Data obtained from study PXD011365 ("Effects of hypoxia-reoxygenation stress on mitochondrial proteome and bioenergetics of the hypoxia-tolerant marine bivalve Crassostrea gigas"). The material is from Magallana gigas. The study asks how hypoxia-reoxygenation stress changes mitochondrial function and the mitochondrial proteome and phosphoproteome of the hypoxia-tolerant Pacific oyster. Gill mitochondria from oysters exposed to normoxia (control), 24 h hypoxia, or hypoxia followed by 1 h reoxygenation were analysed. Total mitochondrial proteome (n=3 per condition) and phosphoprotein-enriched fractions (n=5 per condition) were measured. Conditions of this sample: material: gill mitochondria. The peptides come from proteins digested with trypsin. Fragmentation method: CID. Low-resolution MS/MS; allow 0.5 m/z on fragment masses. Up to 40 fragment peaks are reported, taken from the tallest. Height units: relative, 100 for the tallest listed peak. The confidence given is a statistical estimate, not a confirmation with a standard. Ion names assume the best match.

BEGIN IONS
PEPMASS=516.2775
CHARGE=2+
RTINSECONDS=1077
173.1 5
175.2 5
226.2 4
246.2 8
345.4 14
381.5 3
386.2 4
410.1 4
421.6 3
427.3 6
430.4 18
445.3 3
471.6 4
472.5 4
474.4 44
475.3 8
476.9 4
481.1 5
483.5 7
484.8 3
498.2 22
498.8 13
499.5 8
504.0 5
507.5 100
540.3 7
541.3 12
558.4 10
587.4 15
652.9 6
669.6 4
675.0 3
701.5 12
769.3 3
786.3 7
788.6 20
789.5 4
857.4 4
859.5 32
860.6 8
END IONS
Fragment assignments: b2 (173.1), y1 (175.2), b3-H2O (226.2), y2 (246.2), y3 (345.4), b5-H2O (427.3), y8²⁺ (430.4), b5 (445.3), y4 (474.4), y4 iso1 (475.3), p-H2O²⁺ (507.5), b6-H2O (540.3), b6-NH3 (541.3), b6 (558.4), y5 (587.4), y6 (701.5), y7 (788.6), y7 iso1 (789.5), b9 (857.4), y8 (859.5), y8 iso1 (860.6)
Peptide call: ATASNIEVAR
How sure: firm
Chemical formula: C42H74N14O16
Monoisotopic mass: 1030.5407 Da
Mass error: -0.3 ppm
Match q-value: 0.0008
Stretches of unproven order: A1-T2